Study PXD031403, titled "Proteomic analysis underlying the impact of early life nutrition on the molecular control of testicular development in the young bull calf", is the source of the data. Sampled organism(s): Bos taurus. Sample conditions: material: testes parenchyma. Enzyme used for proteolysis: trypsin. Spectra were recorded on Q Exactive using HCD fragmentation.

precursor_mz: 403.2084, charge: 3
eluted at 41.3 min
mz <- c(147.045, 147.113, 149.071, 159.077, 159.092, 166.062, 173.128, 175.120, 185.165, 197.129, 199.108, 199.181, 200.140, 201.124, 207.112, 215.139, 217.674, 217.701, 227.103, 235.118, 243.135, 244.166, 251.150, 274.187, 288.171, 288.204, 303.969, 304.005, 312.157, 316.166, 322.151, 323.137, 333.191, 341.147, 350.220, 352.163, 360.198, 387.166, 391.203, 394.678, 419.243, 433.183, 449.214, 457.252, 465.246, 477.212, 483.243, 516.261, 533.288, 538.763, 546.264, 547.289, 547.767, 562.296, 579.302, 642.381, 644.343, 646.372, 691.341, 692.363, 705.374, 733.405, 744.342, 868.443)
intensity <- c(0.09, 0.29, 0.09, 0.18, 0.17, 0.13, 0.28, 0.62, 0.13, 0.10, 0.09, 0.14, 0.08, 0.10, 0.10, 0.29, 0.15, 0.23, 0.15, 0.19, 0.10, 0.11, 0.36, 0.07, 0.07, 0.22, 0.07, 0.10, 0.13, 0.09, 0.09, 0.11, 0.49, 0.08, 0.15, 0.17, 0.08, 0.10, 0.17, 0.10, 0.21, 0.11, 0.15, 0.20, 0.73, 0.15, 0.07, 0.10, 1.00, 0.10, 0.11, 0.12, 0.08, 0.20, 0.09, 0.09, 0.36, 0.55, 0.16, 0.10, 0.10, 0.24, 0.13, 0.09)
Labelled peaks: y2 (333.191), y5 (644.343), a2 (215.139), y1 (147.113), imm. W (159.092), y6^2 (391.203), internal-HPVD (449.214), b3-H2O (312.157), y4 (547.289), b5-H2O (546.264), b2 (243.135), y9-H2O^2 (538.763), y2-NH3 (316.166), internal-SPH (322.151), y9^2 (547.767), y8^2 (483.243)
Match: IESPHPVDWK
Match probability: 0.99
Modified residues: none
Calculated mass: 1206.6033 Da
Backbone bonds with an ion: 7 of 9
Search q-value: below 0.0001
Observed mass: 1206.603 Da
Residues whose order the peaks leave open: S3-P4, V7-D8
Probably co-isolated: ASINMLR [z=2] - b2 (159.077), y1 (175.120), y2 (288.204), y3 (419.243), y4 (533.288), y5 (646.372), y6 (733.405)